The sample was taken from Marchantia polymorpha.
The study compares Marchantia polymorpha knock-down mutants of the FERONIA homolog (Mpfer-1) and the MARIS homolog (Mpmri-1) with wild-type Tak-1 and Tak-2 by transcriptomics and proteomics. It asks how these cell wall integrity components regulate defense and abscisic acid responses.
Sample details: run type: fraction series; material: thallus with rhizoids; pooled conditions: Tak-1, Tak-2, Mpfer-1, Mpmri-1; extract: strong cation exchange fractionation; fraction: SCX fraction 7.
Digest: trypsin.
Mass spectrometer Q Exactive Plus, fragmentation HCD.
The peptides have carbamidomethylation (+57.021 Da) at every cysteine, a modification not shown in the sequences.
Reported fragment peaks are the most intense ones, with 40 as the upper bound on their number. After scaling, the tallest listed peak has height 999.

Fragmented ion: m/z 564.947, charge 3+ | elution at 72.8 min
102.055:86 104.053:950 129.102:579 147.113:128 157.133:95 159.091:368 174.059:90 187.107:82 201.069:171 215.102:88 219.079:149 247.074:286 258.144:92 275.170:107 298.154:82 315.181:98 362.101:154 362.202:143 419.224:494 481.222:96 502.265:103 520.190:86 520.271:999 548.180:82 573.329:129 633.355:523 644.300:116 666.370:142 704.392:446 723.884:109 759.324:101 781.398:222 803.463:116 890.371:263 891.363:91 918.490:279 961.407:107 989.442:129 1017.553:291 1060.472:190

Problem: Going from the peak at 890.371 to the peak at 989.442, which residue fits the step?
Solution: Observed 99.071, residue mass 99.068, matched to valine (V).

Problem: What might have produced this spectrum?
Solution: MDDWKVDVALTGSQK 0.99

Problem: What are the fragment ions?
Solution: y5+ at 520.27; imm. M at 104.05; y1-H2O+ at 129.10; y6+ at 633.36; y4+ at 419.22; y7+ at 704.39; imm. W at 159.09; y10+ at 1017.55; b2+ at 247.07; y9+ at 918.49; b7+ at 890.37; y14++ at 781.40; b9+ at 1060.47; b3+ at 362.10; a2+ at 219.08; y3+ at 362.20; y12++ at 666.37; y11++ at 573.33; b8+ at 989.44; y1+ at 147.11; y8+ at 803.46; y13++ at 723.88; y2+ at 275.17; y5-H2O+ at 502.27; internal-WK at 315.18; y2-NH3+ at 258.14; internal-VD at 215.10; b4+ at 548.18; internal-VD-CO at 187.11

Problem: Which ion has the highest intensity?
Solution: Peak m/z 520.271 -> y5+: the last 5 residues (TGSQK), charge 1+.